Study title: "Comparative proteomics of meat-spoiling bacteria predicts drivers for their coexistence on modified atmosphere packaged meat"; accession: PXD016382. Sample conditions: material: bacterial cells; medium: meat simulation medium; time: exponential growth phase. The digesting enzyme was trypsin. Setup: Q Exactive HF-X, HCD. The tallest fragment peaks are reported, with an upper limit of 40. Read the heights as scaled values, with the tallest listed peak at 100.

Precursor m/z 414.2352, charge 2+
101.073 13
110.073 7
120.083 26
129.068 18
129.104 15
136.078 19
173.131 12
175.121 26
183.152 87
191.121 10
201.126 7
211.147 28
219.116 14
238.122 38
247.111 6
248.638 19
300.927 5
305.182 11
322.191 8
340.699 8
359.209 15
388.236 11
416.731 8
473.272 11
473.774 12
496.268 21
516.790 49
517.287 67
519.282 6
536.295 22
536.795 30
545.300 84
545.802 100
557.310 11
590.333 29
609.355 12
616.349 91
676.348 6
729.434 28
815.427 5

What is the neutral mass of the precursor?
Computed: 826.456 Da. Method: (m/z − 1.00728) × 2.

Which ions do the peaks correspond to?
175.121 -> y_1 +R, 359.209 -> y_3 +SP, 496.268 -> y_4 +H, 248.638 -> y_4²⁺, 609.355 -> y_5 +L, 305.182 -> y_5²⁺, 340.699 -> y_6²⁺ +A, 219.116 -> b_2 +FA, 191.121 -> a_2, 110.073 -> immonium H, 120.083 -> immonium F

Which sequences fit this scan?
FALHSPR, confident

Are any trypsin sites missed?
Count: 0.